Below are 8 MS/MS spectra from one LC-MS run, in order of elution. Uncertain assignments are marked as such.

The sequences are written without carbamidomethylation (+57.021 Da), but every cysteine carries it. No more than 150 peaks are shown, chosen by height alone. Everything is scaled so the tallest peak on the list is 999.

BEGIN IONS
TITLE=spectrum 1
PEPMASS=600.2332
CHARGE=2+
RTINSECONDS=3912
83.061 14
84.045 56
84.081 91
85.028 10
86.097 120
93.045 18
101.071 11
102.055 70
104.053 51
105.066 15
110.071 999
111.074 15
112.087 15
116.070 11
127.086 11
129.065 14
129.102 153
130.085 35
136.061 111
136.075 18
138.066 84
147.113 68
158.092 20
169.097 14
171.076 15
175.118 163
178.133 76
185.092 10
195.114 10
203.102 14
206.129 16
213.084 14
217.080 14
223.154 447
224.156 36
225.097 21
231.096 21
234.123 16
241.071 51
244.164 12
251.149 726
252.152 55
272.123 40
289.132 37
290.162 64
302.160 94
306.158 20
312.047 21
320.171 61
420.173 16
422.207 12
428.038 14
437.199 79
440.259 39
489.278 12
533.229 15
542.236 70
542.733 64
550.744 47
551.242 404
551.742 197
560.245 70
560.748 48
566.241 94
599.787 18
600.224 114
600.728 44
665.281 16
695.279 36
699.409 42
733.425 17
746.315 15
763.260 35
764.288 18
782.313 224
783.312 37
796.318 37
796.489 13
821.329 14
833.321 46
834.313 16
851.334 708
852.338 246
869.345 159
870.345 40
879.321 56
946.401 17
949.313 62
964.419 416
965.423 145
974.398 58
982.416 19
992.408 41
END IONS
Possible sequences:
* HLS(+79.97)SEEMMR (99%)
Theoretical neutral mass: 1198.4512 Da
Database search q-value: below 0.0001
Measured neutral mass: 1198.452 Da
Explained peaks: 175.118 = y1+, 306.158 = y2+, 437.199 = y3+, 566.241 = y4+, 695.279 = y5+, 782.313 = y6+, 949.313 = y7+, 251.149 = b2+, 763.260 = b6+, 158.092 = y1-NH3+, 289.132 = y2-NH3+, 420.173 = y3-NH3+, 851.334 = y7-H3PO4+, 964.419 = y8-H3PO4+, 320.171 = b3-H3PO4+, 665.281 = b6-H3PO4+, 796.318 = b7-H3PO4+, 223.154 = a2+, 551.242 = p-H3PO4++, 217.080 = int SE, 84.045 = immonium E-H2O, 86.097 = immonium L/I, 102.055 = immonium E, 104.053 = immonium M, 110.071 = immonium H, 112.087 = immonium R-NH3, 111.074 = immonium H iso1, 224.156 = a2+ iso1, 252.152 = b2+ iso1, 551.742 = p-H3PO4++ iso1, 783.312 = y6+ iso1, 852.338 = y7-H3PO4+ iso1, 965.423 = y8-H3PO4+ iso1

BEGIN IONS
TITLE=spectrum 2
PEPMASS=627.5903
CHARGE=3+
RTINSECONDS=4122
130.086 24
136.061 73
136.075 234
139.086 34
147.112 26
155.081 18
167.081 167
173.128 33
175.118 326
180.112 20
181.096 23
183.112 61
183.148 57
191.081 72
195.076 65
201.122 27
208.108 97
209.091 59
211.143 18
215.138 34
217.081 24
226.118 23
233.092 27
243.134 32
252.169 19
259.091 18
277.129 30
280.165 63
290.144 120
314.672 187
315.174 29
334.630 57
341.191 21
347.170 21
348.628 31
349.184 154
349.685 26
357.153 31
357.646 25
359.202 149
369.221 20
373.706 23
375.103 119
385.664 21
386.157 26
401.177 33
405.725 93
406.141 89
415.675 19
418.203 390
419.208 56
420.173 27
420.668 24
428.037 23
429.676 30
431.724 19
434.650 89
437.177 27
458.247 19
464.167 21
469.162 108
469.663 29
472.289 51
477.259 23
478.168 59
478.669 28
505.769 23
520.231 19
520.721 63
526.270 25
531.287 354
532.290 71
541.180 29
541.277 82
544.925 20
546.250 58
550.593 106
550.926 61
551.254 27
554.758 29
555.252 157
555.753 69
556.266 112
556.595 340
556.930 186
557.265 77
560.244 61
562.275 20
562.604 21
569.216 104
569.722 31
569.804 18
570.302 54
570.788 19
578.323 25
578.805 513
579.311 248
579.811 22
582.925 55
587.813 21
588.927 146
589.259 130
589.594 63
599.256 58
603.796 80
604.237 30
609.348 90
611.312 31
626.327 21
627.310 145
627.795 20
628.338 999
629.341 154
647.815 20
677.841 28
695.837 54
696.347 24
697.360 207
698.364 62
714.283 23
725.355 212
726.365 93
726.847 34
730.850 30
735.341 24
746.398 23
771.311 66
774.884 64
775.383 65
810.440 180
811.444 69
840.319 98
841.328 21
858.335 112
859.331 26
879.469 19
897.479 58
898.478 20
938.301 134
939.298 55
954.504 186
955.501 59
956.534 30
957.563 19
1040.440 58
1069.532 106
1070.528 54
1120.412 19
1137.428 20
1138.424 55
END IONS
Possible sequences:
* QPS(+79.97)PSHDGSLS(+79.97)PLQDR (98%)
Theoretical neutral mass: 1879.7503 Da
Measured neutral mass: 1879.749 Da
Explained peaks: 175.118 = y1+, 290.144 = y2+, 418.203 = y3+, 531.287 = y4+, 314.672 = y5++, 226.118 = b2+, 401.177 = y3-NH3+, 611.312 = y5-NH3+, 697.360 = y6-H3PO4+, 349.184 = y6-H3PO4++, 810.440 = y7-H3PO4+, 405.725 = y7-H3PO4++, 897.479 = y8-H3PO4+, 954.504 = y9-H3PO4+, 1069.532 = y10-H3PO4+, 603.796 = y11-H3PO4++, 695.837 = y13-H3PO4++, 208.108 = b2-H2O+, 209.091 = b2-NH3+, 375.103 = b3-H2O+, 348.628 = b6-H2O++, 406.141 = b7-H2O++, 434.650 = b8-H2O++, 478.168 = b9-H2O++, 437.177 = int PSHD, 315.174 = y5++ iso1, 349.685 = y6-H3PO4++ iso1, 419.208 = y3+ iso1, 478.669 = b9-H2O++ iso1, 532.290 = y4+ iso1, 698.364 = y6-H3PO4+ iso1, 811.444 = y7-H3PO4+ iso1, 898.478 = y8-H3PO4+ iso1, 955.501 = y9-H3PO4+ iso1, 1070.528 = y10-H3PO4+ iso1

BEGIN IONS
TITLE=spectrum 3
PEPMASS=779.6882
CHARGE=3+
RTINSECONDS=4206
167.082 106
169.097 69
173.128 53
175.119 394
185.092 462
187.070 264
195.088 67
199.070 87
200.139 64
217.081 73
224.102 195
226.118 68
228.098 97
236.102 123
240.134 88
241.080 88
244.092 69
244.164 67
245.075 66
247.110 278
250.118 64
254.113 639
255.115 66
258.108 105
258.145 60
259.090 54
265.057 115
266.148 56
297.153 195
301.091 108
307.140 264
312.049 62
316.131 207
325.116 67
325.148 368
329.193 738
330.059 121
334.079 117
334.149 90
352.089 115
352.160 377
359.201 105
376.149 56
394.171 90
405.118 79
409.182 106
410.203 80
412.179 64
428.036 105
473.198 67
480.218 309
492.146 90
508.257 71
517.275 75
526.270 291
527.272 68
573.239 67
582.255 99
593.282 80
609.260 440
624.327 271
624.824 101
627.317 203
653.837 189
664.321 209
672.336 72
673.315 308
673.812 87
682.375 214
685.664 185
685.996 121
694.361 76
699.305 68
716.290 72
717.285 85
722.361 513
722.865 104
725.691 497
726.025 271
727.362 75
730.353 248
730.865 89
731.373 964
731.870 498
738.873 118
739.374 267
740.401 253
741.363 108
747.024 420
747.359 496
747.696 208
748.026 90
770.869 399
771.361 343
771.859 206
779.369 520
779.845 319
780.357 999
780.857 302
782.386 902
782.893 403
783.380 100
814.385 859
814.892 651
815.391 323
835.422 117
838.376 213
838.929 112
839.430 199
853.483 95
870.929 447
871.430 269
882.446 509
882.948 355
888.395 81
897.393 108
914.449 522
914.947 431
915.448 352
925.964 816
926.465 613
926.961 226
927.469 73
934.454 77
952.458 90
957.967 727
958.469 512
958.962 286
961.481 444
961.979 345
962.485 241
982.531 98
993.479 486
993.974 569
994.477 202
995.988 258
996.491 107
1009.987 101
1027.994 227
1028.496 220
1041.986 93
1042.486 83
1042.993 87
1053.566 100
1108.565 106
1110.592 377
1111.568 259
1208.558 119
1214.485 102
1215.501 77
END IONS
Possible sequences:
* SPS(+79.97)ASSLSSM(+15.99)SSVASSVSSRPSR (55%)
* S(+79.97)PSASSLSSM(+15.99)SSVASSVSSRPSR (40%)
Same sequence; the site is what is uncertain.
Measured neutral mass: 2336.043 Da
Explained peaks for the first candidate: 175.119 = y1+, 359.201 = y3+, 517.275 = y10++, 653.837 = y13++, 727.362 = y14++, 770.869 = y15++, 814.385 = y16++, 870.929 = y17++, 914.449 = y18++, 957.967 = y19++, 993.479 = y20++, 185.092 = b2+, 352.089 = b3+, 672.336 = y6-NH3+, 738.873 = y15-CH4SO++, 782.386 = y16-CH4SO++, 838.929 = y17-CH4SO++, 882.446 = y18-CH4SO++, 925.964 = y19-CH4SO++, 961.481 = y20-CH4SO++, 1027.994 = y21-H3PO4++, 167.082 = b2-H2O+, 254.113 = b3-H3PO4+, 334.079 = b3-H2O+, 325.148 = b4-H3PO4+, 405.118 = b4-H2O+, 412.179 = b5-H3PO4+, 492.146 = b5-H2O+, 747.024 = p-H3PO4+++, 240.134 = int SVA-H2O, 258.145 = int SVA, 255.115 = b3-H3PO4+ iso1, 747.359 = p-H3PO4+++ iso1, 747.696 = p-H3PO4+++ iso2, 748.026 = p-H3PO4+++ iso3, 782.893 = y16-CH4SO++ iso1, 814.892 = y16++ iso1, 815.391 = y16++ iso2, 839.430 = y17-CH4SO++ iso1, 871.430 = y17++ iso1, 882.948 = y18-CH4SO++ iso1, 914.947 = y18++ iso1, 915.448 = y18++ iso2, 926.465 = y19-CH4SO++ iso1, 926.961 = y19-CH4SO++ iso2, 927.469 = y19-CH4SO++ iso3, 958.469 = y19++ iso1, 961.979 = y20-CH4SO++ iso1, 962.485 = y20-CH4SO++ iso2, 993.974 = y20++ iso1, 994.477 = y20++ iso2, 1028.496 = y21-H3PO4++ iso1

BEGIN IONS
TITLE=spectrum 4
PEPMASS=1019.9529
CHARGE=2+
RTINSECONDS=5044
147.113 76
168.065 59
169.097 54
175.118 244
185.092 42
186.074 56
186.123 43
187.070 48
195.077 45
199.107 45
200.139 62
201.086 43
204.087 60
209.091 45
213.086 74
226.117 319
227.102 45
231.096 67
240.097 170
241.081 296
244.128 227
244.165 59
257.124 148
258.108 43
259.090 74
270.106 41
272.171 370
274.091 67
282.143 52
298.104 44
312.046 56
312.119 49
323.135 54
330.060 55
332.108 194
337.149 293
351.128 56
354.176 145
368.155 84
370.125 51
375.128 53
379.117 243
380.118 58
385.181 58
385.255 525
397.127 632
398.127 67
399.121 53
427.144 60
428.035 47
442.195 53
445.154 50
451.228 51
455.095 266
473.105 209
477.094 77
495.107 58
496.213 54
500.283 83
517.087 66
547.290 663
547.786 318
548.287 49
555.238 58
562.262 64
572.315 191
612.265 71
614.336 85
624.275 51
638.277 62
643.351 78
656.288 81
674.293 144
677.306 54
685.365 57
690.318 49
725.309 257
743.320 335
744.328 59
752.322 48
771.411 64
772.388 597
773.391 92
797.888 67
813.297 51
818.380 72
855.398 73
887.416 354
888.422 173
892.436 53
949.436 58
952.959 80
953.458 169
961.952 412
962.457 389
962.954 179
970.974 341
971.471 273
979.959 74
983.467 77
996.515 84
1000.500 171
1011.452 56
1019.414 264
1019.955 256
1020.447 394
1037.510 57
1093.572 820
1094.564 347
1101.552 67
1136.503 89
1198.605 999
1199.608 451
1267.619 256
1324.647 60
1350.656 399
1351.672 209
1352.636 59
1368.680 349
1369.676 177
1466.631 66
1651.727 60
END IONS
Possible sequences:
* (+42.01)-ATDDKTS(+79.97)PTLDSANDLPR (99%)
Theoretical neutral mass: 2037.8892 Da
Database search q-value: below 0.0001
Measured neutral mass: 2037.891 Da
Explained peaks: 175.118 = y1+, 272.171 = y2+, 385.255 = y3+, 500.283 = y4+, 614.336 = y5+, 685.365 = y6+, 772.388 = y7+, 887.416 = y8+, 1000.500 = y9+, 1101.552 = y10+, 1198.605 = y11+, 1466.631 = y13+, 797.888 = y14++, 855.398 = y15++, 445.154 = b4+, 674.293 = b6+, 983.467 = y9-NH3+, 1267.619 = y12-H3PO4+, 1368.680 = y13-H3PO4+, 725.309 = y13-NH3++, 312.119 = b3-H2O+, 427.144 = b4-H2O+, 555.238 = b5-H2O+, 656.288 = b6-H2O+, 743.320 = b7-H3PO4+, 970.974 = p-H3PO4++, 1011.452 = p-NH3++, 1019.955 = p++, 332.108 = int TDD, 744.328 = b7-H3PO4+ iso1, 773.391 = y7+ iso1, 888.422 = y8+ iso1, 971.471 = p-H3PO4++ iso1, 1199.608 = y11+ iso1, 1369.676 = y13-H3PO4+ iso1

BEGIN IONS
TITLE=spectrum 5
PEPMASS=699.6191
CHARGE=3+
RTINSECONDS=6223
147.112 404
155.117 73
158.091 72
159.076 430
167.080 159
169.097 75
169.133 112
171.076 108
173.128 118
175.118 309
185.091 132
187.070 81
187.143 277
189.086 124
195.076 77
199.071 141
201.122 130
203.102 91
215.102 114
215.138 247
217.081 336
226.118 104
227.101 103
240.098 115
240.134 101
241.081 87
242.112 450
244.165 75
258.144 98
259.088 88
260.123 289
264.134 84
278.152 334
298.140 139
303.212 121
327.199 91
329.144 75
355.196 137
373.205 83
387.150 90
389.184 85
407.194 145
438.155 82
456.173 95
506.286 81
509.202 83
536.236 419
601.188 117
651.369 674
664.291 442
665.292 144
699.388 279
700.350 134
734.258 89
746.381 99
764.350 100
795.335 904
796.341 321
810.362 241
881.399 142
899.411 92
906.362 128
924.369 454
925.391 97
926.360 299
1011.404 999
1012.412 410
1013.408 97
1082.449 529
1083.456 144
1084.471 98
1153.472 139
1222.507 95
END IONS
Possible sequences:
* SATLSS(+79.97)TESAASEMQEEMK (45%)
* SATLSST(+79.97)ESAASEMQEEMK (25%)
* SATLS(+79.97)STESAASEMQEEMK (20%)
Same sequence; the site is what is uncertain.
Measured neutral mass: 2095.835 Da
Explained peaks for the first candidate: 147.112 = y1+, 278.152 = y2+, 407.194 = y3+, 536.236 = y4+, 664.291 = y5+, 795.335 = y6+, 924.369 = y7+, 1011.404 = y8+, 1082.449 = y9+, 1153.472 = y10+, 159.076 = b2+, 260.123 = b3+, 373.205 = b4+, 389.184 = y3-H2O+, 906.362 = y7-H2O+, 1222.507 = y11-H2O+, 242.112 = b3-H2O+, 355.196 = b4-H2O+, 173.128 = int LS-CO, 187.143 = int TL-CO, 189.086 = int ES-CO, 199.071 = int ES-H2O, 201.122 = int LS, 215.138 = int TL, 217.081 = int ES, 387.150 = int QEE, 665.292 = y5+ iso1, 796.341 = y6+ iso1, 1012.412 = y8+ iso1, 1013.408 = y8+ iso2, 1083.456 = y9+ iso1

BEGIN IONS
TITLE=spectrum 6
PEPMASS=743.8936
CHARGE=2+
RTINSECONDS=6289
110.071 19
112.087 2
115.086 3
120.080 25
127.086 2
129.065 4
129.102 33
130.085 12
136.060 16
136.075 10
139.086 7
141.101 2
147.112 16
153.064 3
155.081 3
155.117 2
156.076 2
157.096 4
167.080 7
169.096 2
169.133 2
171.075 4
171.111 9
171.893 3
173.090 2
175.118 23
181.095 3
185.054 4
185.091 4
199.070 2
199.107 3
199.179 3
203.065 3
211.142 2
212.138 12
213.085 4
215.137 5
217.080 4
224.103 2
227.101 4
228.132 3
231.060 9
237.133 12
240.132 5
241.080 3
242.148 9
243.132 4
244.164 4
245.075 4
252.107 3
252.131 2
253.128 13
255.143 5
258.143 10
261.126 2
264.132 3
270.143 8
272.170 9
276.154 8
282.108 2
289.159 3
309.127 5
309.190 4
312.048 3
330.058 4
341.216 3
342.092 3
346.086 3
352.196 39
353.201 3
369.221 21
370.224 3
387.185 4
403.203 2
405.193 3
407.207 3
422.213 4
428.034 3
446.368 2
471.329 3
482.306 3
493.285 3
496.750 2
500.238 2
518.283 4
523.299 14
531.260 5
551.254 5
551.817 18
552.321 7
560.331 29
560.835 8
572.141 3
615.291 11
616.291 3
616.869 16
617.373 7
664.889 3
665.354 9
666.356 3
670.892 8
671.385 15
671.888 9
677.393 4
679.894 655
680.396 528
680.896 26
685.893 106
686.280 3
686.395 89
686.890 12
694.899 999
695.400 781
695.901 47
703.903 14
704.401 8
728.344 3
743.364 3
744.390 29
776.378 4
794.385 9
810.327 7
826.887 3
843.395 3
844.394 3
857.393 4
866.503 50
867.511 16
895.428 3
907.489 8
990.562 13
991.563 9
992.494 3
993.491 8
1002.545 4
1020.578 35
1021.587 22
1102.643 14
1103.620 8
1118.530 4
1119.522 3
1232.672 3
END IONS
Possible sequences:
* S(+79.97)SLPRPSSILPPR (65%)
* SS(+79.97)LPRPSSILPPR (25%)
Same sequence; the site is what is uncertain.
Measured neutral mass: 1485.773 Da
Explained peaks for the first candidate: 175.118 = y1+, 272.170 = y2+, 369.221 = y3+, 482.306 = y4+, 866.503 = y8+, 560.331 = y10++, 616.869 = y11++, 255.143 = y2-NH3+, 352.196 = y3-NH3+, 551.817 = y10-NH3++, 270.143 = b3-H3PO4+, 523.299 = b5-H3PO4+, 907.489 = b9-H3PO4+, 1020.578 = b10-H3PO4+, 694.899 = p-H3PO4++, 157.096 = int PS-CO, 167.080 = int PS-H2O, 185.091 = int PS, 211.142 = int LP, 112.087 = immonium R-NH3, 353.201 = y3-NH3+ iso1, 370.224 = y3+ iso1, 552.321 = y10-NH3++ iso1, 560.835 = y10++ iso1, 617.373 = y11++ iso1, 695.400 = p-H3PO4++ iso1, 695.901 = p-H3PO4++ iso2, 867.511 = y8+ iso1, 1021.587 = b10-H3PO4+ iso1

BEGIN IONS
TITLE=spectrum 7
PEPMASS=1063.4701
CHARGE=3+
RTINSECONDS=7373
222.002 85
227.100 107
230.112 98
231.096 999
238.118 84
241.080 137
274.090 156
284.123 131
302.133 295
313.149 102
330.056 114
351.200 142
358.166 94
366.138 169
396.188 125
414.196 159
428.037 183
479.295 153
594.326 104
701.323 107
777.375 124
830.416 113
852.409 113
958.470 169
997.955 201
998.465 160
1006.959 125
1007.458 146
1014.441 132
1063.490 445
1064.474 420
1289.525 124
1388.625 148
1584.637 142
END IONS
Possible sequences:
* TEATQGLDYVPSAGTIS(+79.97)PTS(+79.97)SLEEDKGFK (20%)
* TEATQGLDYVPSAGTIS(+79.97)PTSS(+79.97)LEEDKGFK (15%)
* TEATQGLDYVPS(+79.97)AGTIS(+79.97)PTSSLEEDKGFK (10%)
* TEATQGLDYVPSAGTIS(+79.97)PT(+79.97)SSLEEDKGFK (5%)
Same sequence; the site is what is uncertain.
Measured neutral mass: 3187.388 Da
Explained peaks for the first candidate: 351.200 = y3+, 479.295 = y4+, 594.326 = y5+, 852.409 = y7+, 1584.637 = y13+, 231.096 = b2+, 302.133 = b3+, 1006.959 = y19-H3PO4++, 284.123 = b3-H2O+, 230.112 = int TQ, 313.149 = int PSAG, 414.196 = int QGLD, 1007.458 = y19-H3PO4++ iso1

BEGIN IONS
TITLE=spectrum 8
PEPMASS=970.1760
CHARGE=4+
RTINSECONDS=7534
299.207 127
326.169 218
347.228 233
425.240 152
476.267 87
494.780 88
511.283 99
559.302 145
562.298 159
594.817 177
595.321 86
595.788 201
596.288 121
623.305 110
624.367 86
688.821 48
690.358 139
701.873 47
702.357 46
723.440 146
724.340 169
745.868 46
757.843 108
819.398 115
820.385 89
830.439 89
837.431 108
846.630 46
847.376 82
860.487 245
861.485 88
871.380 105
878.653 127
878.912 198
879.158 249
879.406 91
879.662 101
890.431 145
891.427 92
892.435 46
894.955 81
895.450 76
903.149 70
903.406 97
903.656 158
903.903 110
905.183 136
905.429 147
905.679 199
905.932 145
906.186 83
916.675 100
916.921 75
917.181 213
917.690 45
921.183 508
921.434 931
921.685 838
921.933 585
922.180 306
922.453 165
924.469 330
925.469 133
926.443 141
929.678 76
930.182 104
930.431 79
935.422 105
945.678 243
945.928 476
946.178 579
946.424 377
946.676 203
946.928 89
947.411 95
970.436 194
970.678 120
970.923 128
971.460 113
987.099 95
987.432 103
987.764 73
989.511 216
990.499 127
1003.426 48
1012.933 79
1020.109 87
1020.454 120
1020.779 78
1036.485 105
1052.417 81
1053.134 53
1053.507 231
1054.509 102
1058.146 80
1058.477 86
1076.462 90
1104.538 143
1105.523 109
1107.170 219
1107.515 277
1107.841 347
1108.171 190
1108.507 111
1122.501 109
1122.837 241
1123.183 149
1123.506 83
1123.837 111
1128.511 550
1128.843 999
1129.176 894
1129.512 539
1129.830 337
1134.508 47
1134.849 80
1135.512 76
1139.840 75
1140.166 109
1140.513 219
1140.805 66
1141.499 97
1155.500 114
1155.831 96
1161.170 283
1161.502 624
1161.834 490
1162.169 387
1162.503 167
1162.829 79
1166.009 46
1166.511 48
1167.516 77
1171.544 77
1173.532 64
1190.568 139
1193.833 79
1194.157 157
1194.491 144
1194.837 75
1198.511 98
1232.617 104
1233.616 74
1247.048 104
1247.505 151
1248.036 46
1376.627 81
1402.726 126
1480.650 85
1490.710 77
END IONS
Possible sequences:
* VAKPDLVHQEAVDKEESYES(+79.97)S(+79.97)GEHESLTM(+15.99)ESLK (25%)
* VAKPDLVHQEAVDKEESY(+79.97)ESS(+79.97)GEHESLTM(+15.99)ESLK (15%)
* VAKPDLVHQEAVDKEES(+79.97)YESS(+79.97)GEHESLTM(+15.99)ESLK (15%)
* VAKPDLVHQEAVDKEES(+79.97)YES(+79.97)SGEHESLTM(+15.99)ESLK (15%)
Same sequence; the site is what is uncertain.
Measured neutral mass: 3876.675 Da
Explained peaks for the first candidate: 347.228 = y3+, 476.267 = y4+, 623.305 = y5+, 837.431 = y7+, 924.469 = y8+, 1053.507 = y9+, 1190.568 = y10+, 595.788 = y10++, 1376.627 = y12+, 688.821 = y12++, 1052.417 = y26+++, 1193.833 = y30+++, 299.207 = b3+, 511.283 = b5+, 624.367 = b6+, 723.440 = b7+, 860.487 = b8+, 494.780 = b9++, 559.302 = b10++, 594.817 = b11++, 1402.726 = b13+, 701.873 = b13++, 830.439 = b15++, 894.955 = b16++, 989.511 = y9-CH4SO+, 1036.485 = y9-NH3+, 1173.532 = y10-NH3+, 945.678 = p-H3PO4++++, 326.169 = int PDL, 425.240 = int PDLV, 562.298 = int PDLVH, 690.358 = int PDLVHQ, 595.321 = b11++ iso1, 596.288 = y10++ iso1, 861.485 = b8+ iso1, 895.450 = b16++ iso1, 925.469 = y8+ iso1, 945.928 = p-H3PO4++++ iso1, 946.178 = p-H3PO4++++ iso2, 946.424 = p-H3PO4++++ iso3, 1054.509 = y9+ iso1

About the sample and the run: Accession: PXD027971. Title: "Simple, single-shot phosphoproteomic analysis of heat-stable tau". The study covers Macaca mulatta and Rattus norvegicus. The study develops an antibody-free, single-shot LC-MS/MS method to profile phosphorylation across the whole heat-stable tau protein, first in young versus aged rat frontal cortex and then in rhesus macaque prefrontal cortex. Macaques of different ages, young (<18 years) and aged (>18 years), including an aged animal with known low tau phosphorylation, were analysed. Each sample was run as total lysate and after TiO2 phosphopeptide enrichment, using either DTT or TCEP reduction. Experimental condition: material: dorsolateral prefrontal cortex; time: 15.5 years of age; age group: young; extract: heat-stable fraction, TiO2 phosphopeptide enrichment. The proteins underwent trypsin digestion. MS/MS acquired on Q Exactive.